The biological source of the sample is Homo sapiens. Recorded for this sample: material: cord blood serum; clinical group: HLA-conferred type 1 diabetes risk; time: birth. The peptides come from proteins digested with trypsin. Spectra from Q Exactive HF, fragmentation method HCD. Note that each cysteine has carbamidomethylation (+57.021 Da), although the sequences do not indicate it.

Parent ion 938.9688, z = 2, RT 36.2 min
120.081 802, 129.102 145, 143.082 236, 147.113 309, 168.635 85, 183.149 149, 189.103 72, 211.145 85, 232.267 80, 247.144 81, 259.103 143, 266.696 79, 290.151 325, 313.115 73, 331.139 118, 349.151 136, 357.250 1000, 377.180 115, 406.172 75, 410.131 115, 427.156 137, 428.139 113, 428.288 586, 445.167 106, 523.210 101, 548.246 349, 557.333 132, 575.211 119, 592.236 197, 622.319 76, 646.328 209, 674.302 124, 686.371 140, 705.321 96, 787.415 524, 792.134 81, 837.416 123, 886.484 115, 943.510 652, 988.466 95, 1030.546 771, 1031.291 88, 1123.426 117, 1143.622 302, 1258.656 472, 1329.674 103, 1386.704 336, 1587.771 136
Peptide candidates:
* [Carbamyl]-VFSNGADLSGVTEEAPLK - 75%
Precursor neutral mass: 1875.923 Da
Peak labels: 357.250 is y3, 120.081 is imm F, 1030.546 is y10, 943.510 is y9, 428.288 is y4, 787.415 is y7, 1258.656 is y12, 548.246 is b5, 1386.704 is y14, 290.151 is b2, 147.113 is y1, 1143.622 is y11, 143.082 is b1, 183.149 is PL-CO internal, 129.102 is y1-H2O, 259.103 is SNG internal, 686.371 is y6, 1587.771 is y16, 349.151 is FSN internal, 557.333 is y5, 331.139 is FSN-H2O internal, 377.180 is b3, 886.484 is y8, 1329.674 is y13, 211.145 is PL internal, 406.172 is FSNG internal